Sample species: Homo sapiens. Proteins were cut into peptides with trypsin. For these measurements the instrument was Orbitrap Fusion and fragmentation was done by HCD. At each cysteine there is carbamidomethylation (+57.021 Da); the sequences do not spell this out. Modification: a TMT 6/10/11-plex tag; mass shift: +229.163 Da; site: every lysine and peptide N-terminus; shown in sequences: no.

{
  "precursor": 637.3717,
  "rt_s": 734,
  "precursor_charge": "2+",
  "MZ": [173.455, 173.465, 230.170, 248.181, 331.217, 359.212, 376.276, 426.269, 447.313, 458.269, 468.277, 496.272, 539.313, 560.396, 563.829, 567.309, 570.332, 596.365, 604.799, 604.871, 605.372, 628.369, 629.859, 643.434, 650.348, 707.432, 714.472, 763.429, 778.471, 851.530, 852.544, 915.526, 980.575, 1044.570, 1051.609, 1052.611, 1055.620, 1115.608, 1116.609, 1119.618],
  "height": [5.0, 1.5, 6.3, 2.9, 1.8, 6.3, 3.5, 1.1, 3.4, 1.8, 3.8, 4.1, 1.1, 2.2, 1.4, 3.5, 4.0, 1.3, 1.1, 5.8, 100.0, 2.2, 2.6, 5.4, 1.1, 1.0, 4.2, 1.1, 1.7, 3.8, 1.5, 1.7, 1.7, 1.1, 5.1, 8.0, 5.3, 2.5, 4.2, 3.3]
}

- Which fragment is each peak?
  376.276	y1+
447.313	y2+
560.396	y3+
707.432	y4+
778.471	y5+
915.526	y6+
458.269	y6++
359.212	b1+
496.272	b2+
567.309	b3+
643.434	y4-CH4SO+
714.472	y5-CH4SO+
851.530	y6-CH4SO+
426.269	y6-CH4SO++
650.348	b4-CH4SO+
763.429	b5-CH4SO+
331.217	a1+
468.277	a2+
539.313	a3+
605.372	p-CH4SO++
628.369	p-H2O++
230.170	whole tag

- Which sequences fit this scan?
  1) EHAM(ox)LAK 99%

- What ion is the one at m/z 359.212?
  The ion b1+ gives the peak at m/z 359.212; it corresponds to the first residue (E), charge 1+.

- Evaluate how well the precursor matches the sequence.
  Expected m/z 637.3706; deviation +1.8 ppm.